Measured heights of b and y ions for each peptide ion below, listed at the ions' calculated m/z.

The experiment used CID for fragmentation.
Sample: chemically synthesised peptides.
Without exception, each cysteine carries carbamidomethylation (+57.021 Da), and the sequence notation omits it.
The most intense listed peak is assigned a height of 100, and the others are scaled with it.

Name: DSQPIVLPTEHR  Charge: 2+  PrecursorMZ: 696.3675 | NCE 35
203.066|1 [b2], 312.178|11 [y2], 331.125|6 [b3], 426.240|5 [y7^2], 428.178|5 [b4], 441.220|3 [y3],
531.309|50 [y9^2], 541.262|17 [b5], 542.268|6 [y4], 595.338|10 [y10^2], 609.312|4 [b11^2], 639.321|100 [y5],
640.330|74 [b6], 752.405|76 [y6], 753.414|76 [b7], 850.467|4 [b8], 851.473|26 [y7], 951.515|5 [b9],
964.557|5 [y8], 1061.610|44 [y9], 1080.557|5 [b10], 1189.669|1 [y10], 1217.616|5 [b11], 1276.701|1 [y11]

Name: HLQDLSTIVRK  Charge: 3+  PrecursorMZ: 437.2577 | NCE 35
126.079|1 [b2^2], 147.113|5 [y1], 190.108|1 [b3^2], 247.622|2 [b4^2], 251.150|17 [b2], 258.187|13 [y4^2],
303.214|6 [y2], 304.164|11 [b5^2], 308.711|26 [y5^2], 347.680|17 [b6^2], 352.227|34 [y6^2], 379.209|4 [b3],
398.203|2 [b7^2], 402.282|58 [y3], 408.769|66 [y7^2], 454.745|1 [b8^2], 466.282|2 [y8^2], 494.236|100 [b4],
504.280|1 [b9^2], 515.366|40 [y4], 530.311|33 [y9^2], 582.330|32 [b10^2], 586.854|28 [y10^2], 607.320|34 [b5],
616.414|40 [y5], 694.352|8 [b6], 703.446|26 [y6], 795.400|9 [b7], 816.530|1 [y7], 908.484|1 [b8],
931.557|1 [y8]

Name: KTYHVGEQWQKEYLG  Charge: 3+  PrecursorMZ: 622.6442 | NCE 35
189.123|4 [y2], 197.110|1 [b3^2], 230.150|1 [b2], 265.640|1 [b4^2], 305.166|1 [y5^2], 315.174|4 [b5^2],
352.187|13 [y3], 369.195|1 [y6^2], 393.213|1 [b3], 408.206|6 [b7^2], 462.235|6 [y7^2], 472.235|20 [b8^2],
481.229|2 [y4], 526.264|1 [y8^2], 530.272|64 [b4], 565.275|14 [b9^2], 590.785|8 [y9^2], 609.324|8 [y5],
629.304|23 [b10^2], 629.341|23 [b5], 668.830|4 [y11^2], 686.362|1 [b6], 693.352|8 [b11^2], 737.360|14 [y12^2],
737.383|14 [y6], 757.873|21 [b12^2], 815.405|5 [b7], 818.891|6 [y13^2], 839.405|100 [b13^2], 869.415|23 [y14^2],
895.947|19 [b14^2], 923.462|9 [y7], 943.463|6 [b8], 1051.521|1 [y8], 1129.542|2 [b9], 1180.563|1 [y9],
1237.585|2 [y10], 1257.601|1 [b10], 1336.653|1 [y11], 1514.739|1 [b12]

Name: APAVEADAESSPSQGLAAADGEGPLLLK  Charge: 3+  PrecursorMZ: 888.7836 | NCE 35
260.197|7 [y2], 320.723|1 [y6^2], 339.203|6 [b4], 373.281|12 [y3], 385.245|2 [y7^2], 468.245|10 [b5],
471.269|2 [y9^2], 486.365|8 [y4], 539.282|11 [b6], 542.306|6 [y11^2], 583.418|39 [y5], 634.366|6 [y13^2],
640.439|62 [y6], 654.309|15 [b7], 725.346|20 [b8], 769.482|19 [y7], 770.422|23 [y16^2], 826.503|100 [y8],
854.389|25 [b9], 862.465|43 [y18^2], 941.421|53 [b10], 941.530|53 [y9], 970.502|15 [y20^2], 1012.567|53 [y10],
1028.453|41 [b11], 1063.534|24 [y22^2], 1083.604|27 [y11], 1099.053|6 [y23^2], 1125.506|8 [b12], 1154.642|26 [y12],
1163.574|16 [y24^2], 1212.538|24 [b13], 1213.108|7 [y25^2], 1248.627|5 [y26^2], 1267.726|5 [y13], 1297.153|1 [y27^2],
1324.747|7 [y14], 1340.596|9 [b14], 1397.618|1 [b15], 1452.806|2 [y15], 1510.702|5 [b16], 1539.838|1 [y16],
1581.739|2 [b17], 1652.776|7 [b18]

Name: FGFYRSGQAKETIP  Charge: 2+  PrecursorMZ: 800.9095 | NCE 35
229.155|1 [y2], 330.202|1 [y3], 352.166|1 [b3], 408.195|1 [b7^2], 422.232|1 [y8^2], 459.245|1 [y4],
472.225|5 [b8^2], 515.229|1 [b4], 571.791|2 [b10^2], 587.340|1 [y5], 625.330|1 [y11^2], 636.312|5 [b11^2],
658.377|1 [y6], 671.330|5 [b5], 686.836|4 [b12^2], 743.378|100 [b13^2], 758.362|2 [b6], 815.383|5 [b7],
843.457|1 [y8], 930.489|1 [y9], 943.442|5 [b8], 1014.479|10 [b9], 1142.574|2 [b10], 1249.654|1 [y11],
1271.617|1 [b11], 1372.664|1 [b12], 1396.722|1 [y12], 1485.749|1 [b13]

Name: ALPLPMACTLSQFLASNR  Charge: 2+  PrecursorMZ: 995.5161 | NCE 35
282.181|1 [b3], 289.162|1 [y2], 376.194|5 [y3], 395.265|3 [b4], 447.231|10 [y4], 492.318|1 [b5],
518.283|1 [y9^2], 560.315|4 [y5], 623.359|1 [b6], 684.340|1 [y12^2], 694.396|3 [b7], 707.383|8 [y6],
798.387|33 [y14^2], 835.442|6 [y7], 854.426|3 [b8], 903.456|100 [y16^2], 922.474|14 [y8], 955.474|4 [b9],
959.997|4 [y17^2], 1035.558|4 [y9], 1068.558|4 [b10], 1136.606|4 [y10], 1155.590|2 [b11], 1283.649|3 [b12],
1296.636|9 [y11], 1367.674|5 [y12], 1430.717|4 [b13], 1498.714|2 [y13], 1543.801|5 [b14], 1595.767|21 [y14],
1614.838|4 [b15], 1701.870|1 [b16], 1708.851|1 [y15], 1805.904|1 [y16], 1815.913|1 [b17]

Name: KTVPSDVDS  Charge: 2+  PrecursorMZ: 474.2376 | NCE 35
221.077|20 [y2], 230.150|3 [b2], 257.155|1 [b5^2], 314.669|1 [b6^2], 320.145|2 [y3], 329.218|81 [b3],
364.203|4 [b7^2], 421.716|18 [b8^2], 426.271|5 [b4], 435.172|1 [y4], 513.303|3 [b5], 522.204|4 [y5],
619.257|100 [y6], 628.330|8 [b6], 718.325|4 [y7], 727.398|40 [b7], 819.373|1 [y8], 842.425|38 [b8]

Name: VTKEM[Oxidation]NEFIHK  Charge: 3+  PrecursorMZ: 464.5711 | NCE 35
147.113|2 [y1], 199.132|1 [y3^2], 201.123|8 [b2], 229.634|1 [b4^2], 272.666|3 [y4^2], 284.172|3 [y2],
303.152|1 [b5^2], 329.218|1 [b3], 337.187|1 [y5^2], 360.173|1 [b6^2], 394.208|1 [y6^2], 397.256|6 [y3],
424.695|6 [b7^2], 498.229|2 [b8^2], 532.247|4 [y8^2], 544.324|14 [y4], 596.295|43 [y9^2], 605.296|1 [b5],
623.300|13 [b10^2], 646.819|100 [y10^2], 673.367|2 [y5], 719.339|1 [b6], 787.410|1 [y6], 848.382|2 [b7],
934.445|1 [y7], 995.450|1 [b8], 1063.488|1 [y8], 1108.534|1 [b9]

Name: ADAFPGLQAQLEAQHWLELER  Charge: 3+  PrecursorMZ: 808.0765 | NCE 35
258.108|1 [b3], 273.648|1 [y4^2], 304.162|1 [y2], 330.190|1 [y5^2], 405.177|3 [b4], 417.246|1 [y3],
423.229|1 [y6^2], 491.759|1 [y7^2], 502.230|1 [b5], 546.288|1 [y4], 555.788|1 [y8^2], 559.251|1 [b6],
591.307|1 [y9^2], 659.372|1 [y5], 672.335|1 [b7], 712.370|1 [y11^2], 776.399|2 [y12^2], 789.389|3 [b15^2],
800.394|1 [b8], 845.452|1 [y6], 871.431|1 [b9], 875.947|3 [y14^2], 882.429|1 [b16^2], 932.489|2 [y15^2],
961.000|4 [y16^2], 982.510|1 [y7], 999.489|1 [b10], 1003.492|1 [b18^2], 1009.526|100 [y17^2], 1083.061|4 [y18^2],
1110.569|1 [y8], 1112.573|1 [b11], 1118.579|4 [y19^2], 1124.555|1 [b20^2], 1176.093|1 [y20^2], 1181.606|1 [y9],
1241.616|1 [b12], 1310.649|1 [y10], 1312.653|1 [b13], 1423.733|1 [y11], 1440.712|1 [b14], 1551.791|1 [y12]

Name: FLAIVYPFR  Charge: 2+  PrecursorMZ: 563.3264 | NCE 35
175.119|1 [y1], 261.160|28 [b2], 322.187|1 [y2], 332.197|32 [b3], 341.190|1 [y5^2], 397.732|1 [y6^2],
419.240|24 [y3], 433.250|5 [y7^2], 445.281|47 [b4], 489.792|1 [y8^2], 544.349|67 [b5], 582.303|99 [y4],
681.372|100 [y5], 707.413|18 [b6], 794.456|32 [y6], 804.465|1 [b7], 865.493|73 [y7], 951.534|1 [b8],
978.577|1 [y8]

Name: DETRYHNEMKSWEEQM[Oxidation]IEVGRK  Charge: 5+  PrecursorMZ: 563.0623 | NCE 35
230.156|12 [y4^2], 234.482|1 [y6^3], 245.077|7 [b2], 268.121|1 [b6^3], 294.677|4 [y5^2], 303.214|1 [y2],
306.135|1 [b7^3], 333.148|1 [b5^2], 346.124|1 [b3], 349.149|1 [b8^3], 351.219|6 [y6^2], 360.235|27 [y3],
369.194|3 [y9^3], 392.829|3 [b9^3], 401.678|19 [b6^2], 424.737|7 [y7^2], 435.528|3 [b10^3], 459.304|100 [y4],
464.538|5 [b11^3], 474.234|4 [y11^3], 502.226|5 [b4], 503.245|21 [y12^3], 523.220|16 [b8^2], 526.565|14 [b12^3],
545.943|6 [y13^3], 553.287|50 [y9^2], 569.579|3 [b13^3], 588.346|77 [y5], 588.741|77 [b9^2], 589.624|36 [y14^3],
612.593|44 [b14^3], 617.808|20 [y10^2], 632.638|13 [y15^3], 652.788|16 [b10^2], 665.289|35 [b5], 670.652|35 [y16^3],
696.304|5 [b11^2], 701.430|41 [y6], 704.291|61 [b16^3], 710.848|12 [y11^2], 716.338|8 [y17^3], 741.986|13 [b17^3],
754.364|6 [y12^2], 770.693|7 [y18^3], 789.344|6 [b12^2], 802.348|6 [b6], 818.412|4 [y13^2], 822.727|1 [y19^3],
848.466|2 [y7], 853.865|7 [b13^2], 856.409|1 [y20^3], 883.932|3 [y14^2], 899.423|2 [y21^3], 916.391|3 [b7],
918.386|7 [b14^2], 976.524|1 [y8], 982.416|13 [b15^2], 1045.433|1 [b8], 1055.933|12 [b16^2], 1112.475|1 [b17^2],
1176.474|2 [b9], 1226.531|1 [b19^2], 1234.610|1 [y10]

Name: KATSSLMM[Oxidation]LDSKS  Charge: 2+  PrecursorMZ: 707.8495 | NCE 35
200.139|1 [b2], 234.145|4 [y2], 301.187|3 [b3], 321.177|32 [y3], 360.191|1 [b7^2], 388.219|4 [b4],
414.186|2 [y7^2], 433.709|2 [b8^2], 436.204|11 [y4], 475.251|5 [b5], 490.251|2 [b9^2], 514.244|2 [y9^2],
547.765|4 [b10^2], 549.288|14 [y5], 557.760|4 [y10^2], 588.335|20 [b6], 591.281|18 [b11^2], 608.283|7 [y11^2],
655.328|78 [b12^2], 696.323|14 [y6], 719.376|18 [b7], 827.364|19 [y7], 866.411|18 [b8], 940.448|9 [y8],
979.495|25 [b9], 1027.480|10 [y9], 1094.522|100 [b10], 1114.512|11 [y10], 1181.554|43 [b11], 1215.560|23 [y11],
1286.597|28 [y12], 1309.649|1 [b12]

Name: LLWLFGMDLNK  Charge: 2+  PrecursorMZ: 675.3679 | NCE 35
227.175|8 [b2], 261.156|7 [y2], 339.168|1 [y6^2], 374.240|8 [y3], 413.255|40 [b3], 469.244|1 [y8^2],
489.267|21 [y4], 526.339|39 [b4], 562.284|70 [y9^2], 618.826|3 [y10^2], 620.307|12 [y5], 677.329|1 [y6],
730.429|9 [b6], 824.397|100 [y7], 861.469|19 [b7], 937.481|41 [y8], 976.496|6 [b8], 1089.580|10 [b9],
1123.560|54 [y9], 1203.623|8 [b10], 1236.645|1 [y10]

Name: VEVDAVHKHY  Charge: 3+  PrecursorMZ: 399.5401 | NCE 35
182.081|3 [y1], 229.118|20 [b2], 292.651|1 [y4^2], 319.140|3 [y2], 328.187|1 [b3], 342.185|1 [y5^2],
375.693|1 [b7^2], 377.703|9 [y6^2], 435.217|8 [y7^2], 439.740|1 [b8^2], 443.214|2 [b4], 447.235|1 [y3],
484.751|100 [y8^2], 508.270|2 [b9^2], 514.251|1 [b5], 549.272|33 [y9^2], 584.294|1 [y4], 613.319|1 [b6],
683.362|1 [y5], 750.378|1 [b7], 754.399|1 [y6], 869.426|1 [y7], 878.473|1 [b8]